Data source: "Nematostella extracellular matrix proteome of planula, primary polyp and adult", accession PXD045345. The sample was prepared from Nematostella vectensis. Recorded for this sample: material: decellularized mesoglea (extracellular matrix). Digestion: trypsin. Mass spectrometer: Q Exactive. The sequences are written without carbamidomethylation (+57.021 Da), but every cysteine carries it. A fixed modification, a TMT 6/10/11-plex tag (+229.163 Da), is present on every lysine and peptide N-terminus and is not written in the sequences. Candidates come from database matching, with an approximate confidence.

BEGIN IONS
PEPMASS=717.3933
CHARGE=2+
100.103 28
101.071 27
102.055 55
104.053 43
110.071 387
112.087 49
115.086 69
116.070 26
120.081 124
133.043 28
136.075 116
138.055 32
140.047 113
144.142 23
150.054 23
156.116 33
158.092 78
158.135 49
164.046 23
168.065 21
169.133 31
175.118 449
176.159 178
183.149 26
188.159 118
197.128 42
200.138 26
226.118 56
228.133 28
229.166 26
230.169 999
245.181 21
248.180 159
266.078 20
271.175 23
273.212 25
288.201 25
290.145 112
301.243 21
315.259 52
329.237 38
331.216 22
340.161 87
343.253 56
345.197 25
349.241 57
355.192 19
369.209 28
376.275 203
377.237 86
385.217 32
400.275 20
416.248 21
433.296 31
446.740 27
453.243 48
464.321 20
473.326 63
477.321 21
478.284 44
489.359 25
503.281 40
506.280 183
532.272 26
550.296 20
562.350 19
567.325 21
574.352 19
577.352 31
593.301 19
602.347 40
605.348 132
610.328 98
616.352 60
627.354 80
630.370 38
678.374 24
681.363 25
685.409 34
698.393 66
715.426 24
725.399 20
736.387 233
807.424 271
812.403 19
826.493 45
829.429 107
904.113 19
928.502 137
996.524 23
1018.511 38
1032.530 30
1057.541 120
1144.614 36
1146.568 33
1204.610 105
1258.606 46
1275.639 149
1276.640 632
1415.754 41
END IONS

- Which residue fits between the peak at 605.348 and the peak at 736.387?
  Taking the difference yields 131.039, in agreement with methionine (M), residue mass 131.040.

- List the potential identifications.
  FEVMAPQNLR (99%)

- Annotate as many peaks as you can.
  intact tag 230.169
y1 175.118
b5 807.424
b4 736.387
b2 506.280
y8 928.502
b3 605.348
immonium F 120.081
y9 1057.541
y7 829.429
y5-NH3 610.328
internal-PQN 340.161
b1 377.237
y5 627.354
y1-NH3 158.092
y6 698.393
a1 349.241
immonium E 102.055
immonium R-NH3 112.087
internal-PQNL 453.243
a2 478.284
immonium M 104.053
b8 1146.568
y3-NH3 385.217
a3 577.352
b7 1032.530
immonium Q 101.071
y6-NH3 681.363
y2 288.201
y2-NH3 271.175
y7-NH3 812.403